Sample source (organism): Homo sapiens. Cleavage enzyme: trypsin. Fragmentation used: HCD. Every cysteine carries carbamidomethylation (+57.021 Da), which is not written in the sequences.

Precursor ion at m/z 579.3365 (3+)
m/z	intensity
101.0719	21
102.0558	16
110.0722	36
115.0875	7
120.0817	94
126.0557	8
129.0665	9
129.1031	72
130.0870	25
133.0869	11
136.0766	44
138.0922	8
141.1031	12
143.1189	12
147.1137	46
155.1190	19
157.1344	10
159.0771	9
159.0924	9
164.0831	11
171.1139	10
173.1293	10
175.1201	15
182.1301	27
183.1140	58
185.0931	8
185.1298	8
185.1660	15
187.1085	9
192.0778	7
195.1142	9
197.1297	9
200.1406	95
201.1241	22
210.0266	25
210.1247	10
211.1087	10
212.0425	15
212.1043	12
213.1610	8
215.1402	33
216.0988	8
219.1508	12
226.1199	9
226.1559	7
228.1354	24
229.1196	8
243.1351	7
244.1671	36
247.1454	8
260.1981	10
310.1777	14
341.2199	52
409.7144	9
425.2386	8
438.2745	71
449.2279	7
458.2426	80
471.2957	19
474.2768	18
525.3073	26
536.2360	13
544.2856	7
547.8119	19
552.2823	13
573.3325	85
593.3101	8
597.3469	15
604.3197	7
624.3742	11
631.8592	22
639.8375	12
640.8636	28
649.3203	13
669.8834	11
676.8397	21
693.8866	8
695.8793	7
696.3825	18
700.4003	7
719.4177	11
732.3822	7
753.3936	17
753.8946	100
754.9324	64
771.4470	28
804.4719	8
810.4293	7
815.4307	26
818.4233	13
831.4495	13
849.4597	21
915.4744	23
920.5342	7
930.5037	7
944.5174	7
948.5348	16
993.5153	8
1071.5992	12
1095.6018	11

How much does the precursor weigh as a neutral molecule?
The calculation (m/z − 1.00728) × 3 returns 1734.988 Da.

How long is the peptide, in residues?
16 amino acid residues.

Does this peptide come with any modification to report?
Modifications to report: none.

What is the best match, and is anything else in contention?
1) QVAVRPQSVFVSPPPK - 0.99

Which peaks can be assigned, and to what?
{"101.07": "a1", "120.08": "imm. F", "129.10": "y1-H2O", "130.09": "y1-NH3", "147.11": "y1", "171.11": "y3^2", "185.09": "internal SP", "187.11": "internal SV", "195.11": "internal PP", "200.14": "a2", "210.12": "b2-H2O", "211.11": "b2-NH3", "216.10": "internal QS", "219.15": "internal VF-CO", "226.12": "internal PQ", "226.16": "y2-H2O", "228.14": "b2", "244.17": "y2", "247.15": "internal VF", "341.22": "y3", "425.24": "b8-NH3^2", "438.27": "y4", "474.28": "b9-H2O^2", "525.31": "y5", "547.81": "b10-H2O^2", "573.33": "precursor-H2O^3", "597.35": "b11-H2O^2", "624.37": "y6", "640.86": "b12-H2O^2", "669.88": "y12^2", "719.42": "y13^2", "754.93": "y14^2", "771.45": "y7", "804.47": "y15^2", "849.46": "b8-NH3", "948.53": "b9-NH3", "1095.60": "b10-NH3"}

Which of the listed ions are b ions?
b2.

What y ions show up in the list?
y1, y2, y3, y4, y5, y6, y7, y12, y13, y14 and y15.

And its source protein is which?
SH3 and PX domain-containing protein 2A (SH3PXD2A, Q5TCZ1), residues 974 to 989.